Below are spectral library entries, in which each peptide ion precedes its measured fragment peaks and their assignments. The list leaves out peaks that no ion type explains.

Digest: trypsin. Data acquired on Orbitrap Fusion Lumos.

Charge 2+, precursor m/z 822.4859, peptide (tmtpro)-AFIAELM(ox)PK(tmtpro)
305.213 / 13.1 tag ion
376.251 / 21.5 b1
451.319 / 29.1 y1
523.316 / 19.9 b2
548.371 / 100.0 y2
631.406 / 30.2 y3-CH4SO
636.398 / 17.0 b3
707.437 / 12.6 b4
744.496 / 13.4 y4-CH4SO
790.485 / 50.0 y4-H2O
836.482 / 41.6 b5
949.565 / 33.3 b6
1032.603 / 16.9 b7-CH4SO
Confidence in the match: high, 99%

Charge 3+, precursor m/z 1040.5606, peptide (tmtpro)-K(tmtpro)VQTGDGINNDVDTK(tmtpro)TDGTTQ
482.825 / 31.8 b3 2+
533.351 / 19.2 b4 2+
619.374 / 100.0 b6 2+
647.883 / 43.5 b7 2+
704.428 / 63.1 b8 2+
737.518 / 32.0 b1
761.449 / 53.7 b9 2+
867.476 / 33.8 b11-NH3 2+
875.984 / 90.0 b11 2+
925.518 / 17.9 b12 2+
983.036 / 29.4 b13 2+
1034.559 / 56.1 prec-H2O 3+
1155.615 / 27.1 y8
1237.744 / 28.4 b6
1270.645 / 32.2 y9
1369.718 / 21.0 y10
Confidence in the match: high, 99%

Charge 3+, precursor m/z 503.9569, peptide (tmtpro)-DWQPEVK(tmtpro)
159.091 / 21.6 imm W
199.107 / 21.0 internal PE-CO
227.102 / 32.1 internal PE
305.214 / 9.8 tag ion
326.171 / 4.1 internal PEV
379.740 / 5.7 y4-H2O 2+
388.745 / 17.4 y4 2+
420.241 / 100.0 b1
451.319 / 88.8 y1
550.388 / 77.1 y2
578.326 / 15.9 a2
606.320 / 41.4 b2
661.420 / 10.3 y3-H2O
679.430 / 28.7 y3
706.384 / 17.7 a3
717.352 / 7.7 b3-NH3
734.378 / 56.3 b3
776.482 / 46.2 y4
943.449 / 4.0 b5-NH3
960.474 / 3.5 b5
Confidence in the match: high, 99%